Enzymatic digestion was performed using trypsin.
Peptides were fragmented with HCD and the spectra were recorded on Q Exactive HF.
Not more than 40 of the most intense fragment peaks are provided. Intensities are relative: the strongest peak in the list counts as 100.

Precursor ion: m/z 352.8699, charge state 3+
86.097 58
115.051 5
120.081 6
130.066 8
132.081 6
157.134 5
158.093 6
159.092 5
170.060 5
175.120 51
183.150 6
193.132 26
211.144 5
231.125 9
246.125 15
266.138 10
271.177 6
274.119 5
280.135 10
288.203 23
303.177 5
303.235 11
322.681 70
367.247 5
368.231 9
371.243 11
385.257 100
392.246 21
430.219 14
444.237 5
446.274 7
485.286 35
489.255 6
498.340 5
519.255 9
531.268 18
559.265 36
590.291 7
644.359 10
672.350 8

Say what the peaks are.
* 175.120 = y1
* 288.203 = y2
* 385.257 = y3
* 193.132 = y3++
* 498.340 = y4
* 392.246 = y6++
* 485.286 = y7++
* 274.119 = b2
* 430.219 = b3
* 559.265 = b4
* 280.135 = b4++
* 672.350 = b5
* 158.093 = y1-NH3
* 271.177 = y2-NH3
* 367.247 = y3-H2O
* 368.231 = y3-NH3
* 246.125 = a2
* 531.268 = a4
* 183.150 = LP-CO internal
* 211.144 = LP internal
* 86.097 = immonium L/I
* 159.092 = immonium W

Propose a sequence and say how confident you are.
SWRELPLR (0.99)

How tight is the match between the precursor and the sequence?
Theoretical m/z = 352.8698, thus error = +0.2 ppm.

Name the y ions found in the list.
y1, y2, y3, y4, y6 and y7.

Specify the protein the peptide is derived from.
Threonine--tRNA ligase, mitochondrial (TARS2, Q9BW92), residues 422 to 429; the same sequence is also encoded elsewhere (other genes: 1).

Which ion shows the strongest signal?
It is y3 at m/z 385.257: the last 3 residues (PLR), charge 1+.